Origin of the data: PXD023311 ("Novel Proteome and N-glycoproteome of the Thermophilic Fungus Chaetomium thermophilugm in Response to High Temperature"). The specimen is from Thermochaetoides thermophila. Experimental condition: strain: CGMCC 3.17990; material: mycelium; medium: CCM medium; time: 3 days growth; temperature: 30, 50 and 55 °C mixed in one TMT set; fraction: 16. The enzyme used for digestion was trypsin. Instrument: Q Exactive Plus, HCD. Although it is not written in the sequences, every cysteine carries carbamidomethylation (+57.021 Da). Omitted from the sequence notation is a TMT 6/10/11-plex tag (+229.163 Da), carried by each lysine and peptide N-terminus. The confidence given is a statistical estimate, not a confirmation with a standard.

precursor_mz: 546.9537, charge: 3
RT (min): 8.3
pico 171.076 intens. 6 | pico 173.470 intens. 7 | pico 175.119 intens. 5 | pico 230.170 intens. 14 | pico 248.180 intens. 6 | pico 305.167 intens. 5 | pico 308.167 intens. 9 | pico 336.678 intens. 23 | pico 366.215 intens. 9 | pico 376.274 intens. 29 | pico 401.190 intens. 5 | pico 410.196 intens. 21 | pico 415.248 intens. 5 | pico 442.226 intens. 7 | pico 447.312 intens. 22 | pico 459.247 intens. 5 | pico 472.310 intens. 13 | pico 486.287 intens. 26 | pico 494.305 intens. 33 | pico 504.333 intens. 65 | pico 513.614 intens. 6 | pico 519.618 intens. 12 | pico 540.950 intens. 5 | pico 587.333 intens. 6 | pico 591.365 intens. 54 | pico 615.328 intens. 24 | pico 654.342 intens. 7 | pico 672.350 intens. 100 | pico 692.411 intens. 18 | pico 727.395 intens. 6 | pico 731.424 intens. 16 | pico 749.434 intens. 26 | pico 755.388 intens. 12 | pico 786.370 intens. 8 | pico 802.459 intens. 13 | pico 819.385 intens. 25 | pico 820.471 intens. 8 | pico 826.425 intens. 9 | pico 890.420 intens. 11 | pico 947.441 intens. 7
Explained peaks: 376.274 y_1; 447.312 y_2; 504.333 y_3; 591.365 y_4; 692.411 y_5; 749.434 y_6; 820.471 y_7; 415.248 b_3; 486.287 b_4; 615.328 b_5; 672.350 b_6; 819.385 b_7; 890.420 b_8; 947.441 b_9; 731.424 y_6-H2O; 366.215 y_6-H2O++; 802.459 y_7-H2O; 654.342 b_6-H2O; 755.388 b_7-CH4SO; 826.425 b_8-CH4SO; 587.333 a_5; 540.950 precursor-H2O+++; 230.170 intact tag
Match: GAGAEGM(ox)AGTSGAK
ID confidence: very strong, 99%
Monoisotopic mass: 1637.8449 Da
Precursor error: -3.4 ppm
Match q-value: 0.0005
Source protein: Large ribosomal subunit protein uL14m (CTHT_0021740, G0S3M0)
Precursor neutral mass: 1637.839 Da